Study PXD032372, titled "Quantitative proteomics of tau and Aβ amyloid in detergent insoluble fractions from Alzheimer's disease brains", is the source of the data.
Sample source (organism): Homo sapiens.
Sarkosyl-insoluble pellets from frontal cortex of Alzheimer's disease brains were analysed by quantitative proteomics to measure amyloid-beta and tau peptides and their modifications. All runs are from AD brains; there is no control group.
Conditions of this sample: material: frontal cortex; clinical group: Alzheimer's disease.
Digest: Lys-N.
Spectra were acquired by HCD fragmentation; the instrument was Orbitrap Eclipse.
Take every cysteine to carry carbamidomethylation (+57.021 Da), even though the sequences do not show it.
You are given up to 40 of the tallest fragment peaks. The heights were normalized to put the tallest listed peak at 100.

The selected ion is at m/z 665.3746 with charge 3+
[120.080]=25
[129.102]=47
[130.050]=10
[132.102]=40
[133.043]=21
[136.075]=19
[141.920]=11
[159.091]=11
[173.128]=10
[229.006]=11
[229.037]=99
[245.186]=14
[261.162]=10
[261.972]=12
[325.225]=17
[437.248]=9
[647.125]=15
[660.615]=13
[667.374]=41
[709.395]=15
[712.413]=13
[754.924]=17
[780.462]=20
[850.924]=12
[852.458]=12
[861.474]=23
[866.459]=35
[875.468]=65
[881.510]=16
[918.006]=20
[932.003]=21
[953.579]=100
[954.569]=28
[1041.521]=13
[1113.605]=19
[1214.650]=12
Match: KPVSPGTITCPLRTPGSLL, probability 0.90
Modifications: only the fixed ones; Elemental formula: C88H152N24O26S; Explained intensity: 51%; Cleavages seen: 8 of 18; Taxon: Homo sapiens; Observed mass: 1993.102 Da
What each peak is:
132.102: y1
133.043: immonium C(cam)
245.186: y2
325.225: b3
667.374: b7
754.924: b14++
780.462: b8
866.459: b17-H2O++
875.468: b17++
881.510: b9
932.003: b18++
953.579: y9
1041.521: b10
1113.605: y10
1214.650: y11